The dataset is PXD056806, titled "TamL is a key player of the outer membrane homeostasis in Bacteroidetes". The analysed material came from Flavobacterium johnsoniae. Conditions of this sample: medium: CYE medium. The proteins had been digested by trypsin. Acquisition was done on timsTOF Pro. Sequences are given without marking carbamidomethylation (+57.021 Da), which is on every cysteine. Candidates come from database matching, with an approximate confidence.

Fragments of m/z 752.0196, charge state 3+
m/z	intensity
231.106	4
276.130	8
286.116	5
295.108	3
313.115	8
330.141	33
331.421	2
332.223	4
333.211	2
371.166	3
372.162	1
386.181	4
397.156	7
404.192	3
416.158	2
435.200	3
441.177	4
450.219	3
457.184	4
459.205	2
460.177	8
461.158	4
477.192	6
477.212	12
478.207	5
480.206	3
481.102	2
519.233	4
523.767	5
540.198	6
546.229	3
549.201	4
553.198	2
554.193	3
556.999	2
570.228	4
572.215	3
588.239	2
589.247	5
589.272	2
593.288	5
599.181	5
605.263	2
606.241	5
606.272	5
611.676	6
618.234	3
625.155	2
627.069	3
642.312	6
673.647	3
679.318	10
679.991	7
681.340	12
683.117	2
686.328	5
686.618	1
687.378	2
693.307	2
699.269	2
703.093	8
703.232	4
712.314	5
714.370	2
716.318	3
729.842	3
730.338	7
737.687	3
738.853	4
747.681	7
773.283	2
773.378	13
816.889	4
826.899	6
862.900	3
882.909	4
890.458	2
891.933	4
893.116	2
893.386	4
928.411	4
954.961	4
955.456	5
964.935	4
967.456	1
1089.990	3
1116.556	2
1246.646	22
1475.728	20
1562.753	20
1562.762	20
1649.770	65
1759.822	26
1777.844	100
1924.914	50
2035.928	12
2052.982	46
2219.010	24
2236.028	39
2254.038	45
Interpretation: SNQFQSSNDLSNTTAVNDRR (prob. 90%)
Modifications: none; Precursor error: -0.0 ppm; Explained intensity: 60%; Bonds covered: 9 of 19; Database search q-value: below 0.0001; Measured neutral mass: 2253.037 Da
Identified fragments:
313.115	b3-NH3
330.141	b3
386.181	int(NDR)
404.192	int(QFQ)
459.205	b4-H2O
460.177	b4-NH3
477.212	b4
523.767	y9^2
588.239	b5-NH3
605.263	b5
642.312	y17^3
681.340	y12^2
729.842	y13-NH3^2
773.378	y14-NH3^2
816.889	y15-NH3^2
893.386	b8
1116.556	y10-NH3
1246.646	y11
1475.728	y13
1562.753	y14
1649.770	y15
1759.822	y16-H2O
1777.844	y16
1924.914	y17
2035.928	y18-NH3
2052.982	y18
2254.038	p